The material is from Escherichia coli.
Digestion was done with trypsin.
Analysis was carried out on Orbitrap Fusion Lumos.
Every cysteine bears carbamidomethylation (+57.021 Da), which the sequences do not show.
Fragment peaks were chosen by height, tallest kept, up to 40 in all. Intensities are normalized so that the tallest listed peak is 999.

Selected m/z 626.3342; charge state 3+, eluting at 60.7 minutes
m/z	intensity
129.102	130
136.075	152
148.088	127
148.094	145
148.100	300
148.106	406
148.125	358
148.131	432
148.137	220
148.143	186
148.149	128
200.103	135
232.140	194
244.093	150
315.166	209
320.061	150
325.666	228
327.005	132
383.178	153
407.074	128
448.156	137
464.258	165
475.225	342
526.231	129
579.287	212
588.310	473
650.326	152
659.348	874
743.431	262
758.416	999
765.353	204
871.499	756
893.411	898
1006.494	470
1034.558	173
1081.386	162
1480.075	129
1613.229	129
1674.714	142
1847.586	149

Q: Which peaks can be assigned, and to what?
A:
ion	m/z
y2	232.140
y4	475.225
y5	588.310
y6	659.348
y7	758.416
y8	871.499
b4	464.258
b5	579.287
b6	650.326
b6 2+	325.666
b7	765.353
b7 2+	383.178
b8	893.411
b9	1006.494
int. DQ	244.093

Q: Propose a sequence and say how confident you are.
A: HVINDADQIIVALQDGR - very strong